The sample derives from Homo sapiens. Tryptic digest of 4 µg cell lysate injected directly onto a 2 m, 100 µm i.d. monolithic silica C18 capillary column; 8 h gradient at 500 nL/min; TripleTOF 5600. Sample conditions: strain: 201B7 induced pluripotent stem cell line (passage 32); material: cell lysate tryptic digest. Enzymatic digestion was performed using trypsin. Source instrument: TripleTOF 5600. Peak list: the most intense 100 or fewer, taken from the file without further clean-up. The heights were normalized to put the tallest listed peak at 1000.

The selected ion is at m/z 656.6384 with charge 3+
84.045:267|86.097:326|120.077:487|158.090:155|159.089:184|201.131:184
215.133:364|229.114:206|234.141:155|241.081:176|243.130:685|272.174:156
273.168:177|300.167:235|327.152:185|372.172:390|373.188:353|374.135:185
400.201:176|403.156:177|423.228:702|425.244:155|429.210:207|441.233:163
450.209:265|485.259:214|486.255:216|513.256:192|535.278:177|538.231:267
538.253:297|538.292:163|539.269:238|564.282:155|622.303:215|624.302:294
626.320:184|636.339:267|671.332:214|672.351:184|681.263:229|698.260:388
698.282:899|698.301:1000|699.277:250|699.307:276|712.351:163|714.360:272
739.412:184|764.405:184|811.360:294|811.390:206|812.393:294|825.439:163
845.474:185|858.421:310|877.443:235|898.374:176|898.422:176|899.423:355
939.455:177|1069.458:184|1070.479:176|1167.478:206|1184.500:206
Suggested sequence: LEELWLDGNSLC(+57.02)DTFR - 0.99
Formula: C86H130N22O29S | Monoisotopic mass: 1966.9095 Da | Precursor error: -8.2 ppm | Intensity explained: 43% | Bond coverage: 11 of 15 | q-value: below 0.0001
Fragment matches: immonium E-H2O (84.045), immonium L/I (86.097), immonium F (120.077), y1-NH3 (158.090), immonium W (159.089), a2 (215.133), b2 (243.130), b3 (372.172), y3 (423.228), int(ELW) (429.210), b4 (485.259), y4 (538.253), b5 (671.332), y5-NH3 (681.263), y5 (698.301), y5 13C (699.307), y6 (811.390), y7 (898.422), b7 (899.423), y9 (1069.458), y10-NH3 (1167.478), y10 (1184.500)